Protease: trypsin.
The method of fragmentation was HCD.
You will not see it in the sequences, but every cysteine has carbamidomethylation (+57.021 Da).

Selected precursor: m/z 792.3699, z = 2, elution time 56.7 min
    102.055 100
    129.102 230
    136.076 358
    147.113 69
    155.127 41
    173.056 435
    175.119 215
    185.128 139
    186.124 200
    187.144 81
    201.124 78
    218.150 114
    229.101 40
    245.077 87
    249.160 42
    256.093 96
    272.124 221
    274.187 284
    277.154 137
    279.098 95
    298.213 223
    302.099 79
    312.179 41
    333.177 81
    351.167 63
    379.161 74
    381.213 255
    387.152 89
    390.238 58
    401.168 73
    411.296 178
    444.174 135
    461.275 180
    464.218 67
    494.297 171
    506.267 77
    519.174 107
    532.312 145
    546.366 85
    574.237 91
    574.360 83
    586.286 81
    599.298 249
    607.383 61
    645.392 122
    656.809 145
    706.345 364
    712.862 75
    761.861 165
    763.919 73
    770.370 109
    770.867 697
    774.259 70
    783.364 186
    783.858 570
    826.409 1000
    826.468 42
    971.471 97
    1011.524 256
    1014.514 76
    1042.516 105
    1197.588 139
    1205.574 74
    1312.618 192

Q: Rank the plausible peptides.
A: [Carbamyl]-EVDGEGKPYYEVR
Conf.: 0.99

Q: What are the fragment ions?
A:
102.055	E immonium
136.076	Y immonium
173.056	b1
175.119	y1
186.124	int GK
272.124	b2
274.187	y2
302.099	int DGE
387.152	b3
401.168	int VDGE
444.174	b4
506.267	y8^2
599.298	y10^2
656.809	y11^2
706.345	y12^2
783.364	parent-H2O^2
783.858	parent-NH3^2
826.409	y6
1011.524	y8
1197.588	y10
1312.618	y11

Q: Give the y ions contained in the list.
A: y1, y2, y6, y8, y10, y11 and y12.

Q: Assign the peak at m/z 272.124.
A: Ion b2 is the peak at m/z 272.124: the first 2 residues (EV), charge 1+.

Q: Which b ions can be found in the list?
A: b1, b2, b3 and b4.